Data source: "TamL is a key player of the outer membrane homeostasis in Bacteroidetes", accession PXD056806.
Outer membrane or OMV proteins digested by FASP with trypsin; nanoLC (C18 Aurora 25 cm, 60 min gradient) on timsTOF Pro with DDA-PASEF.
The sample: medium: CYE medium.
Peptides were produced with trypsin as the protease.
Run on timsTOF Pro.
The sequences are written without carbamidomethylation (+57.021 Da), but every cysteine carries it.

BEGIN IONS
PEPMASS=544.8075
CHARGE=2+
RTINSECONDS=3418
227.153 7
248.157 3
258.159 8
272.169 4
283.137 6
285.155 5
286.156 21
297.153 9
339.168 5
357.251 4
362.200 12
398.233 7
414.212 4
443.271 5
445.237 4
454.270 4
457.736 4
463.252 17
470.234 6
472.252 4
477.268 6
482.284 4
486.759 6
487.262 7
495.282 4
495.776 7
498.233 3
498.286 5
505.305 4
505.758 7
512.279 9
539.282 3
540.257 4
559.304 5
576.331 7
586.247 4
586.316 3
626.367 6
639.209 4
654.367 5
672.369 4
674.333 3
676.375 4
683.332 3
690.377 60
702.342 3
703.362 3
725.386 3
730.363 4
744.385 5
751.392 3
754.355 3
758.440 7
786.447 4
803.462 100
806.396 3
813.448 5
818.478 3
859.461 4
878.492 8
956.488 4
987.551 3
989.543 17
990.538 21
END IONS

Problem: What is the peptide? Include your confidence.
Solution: VWINLTNTK - near certain

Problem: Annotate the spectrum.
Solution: 248.157 y2+ | 258.159 a2+ | 286.156 b2+ | 362.200 y3+ | 414.212 int WIN | 445.237 y4-H2O+ | 463.252 y4+ | 486.759 y8-NH3++ | 487.262 y8-NH3++ iso1 | 495.282 y8++ | 559.304 y5-NH3+ | 576.331 y5+ | 626.367 b5+ | 672.369 y6-H2O+ | 690.377 y6+ | 786.447 y7-NH3+ | 803.462 y7+ | 989.543 y8+

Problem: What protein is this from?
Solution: T9SS type A sorting domain-containing protein (Fjoh_3108, A5FF99), residues 58 to 66.

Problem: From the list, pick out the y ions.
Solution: y2, y3, y4, y5, y6, y7 and y8.

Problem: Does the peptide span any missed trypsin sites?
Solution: None.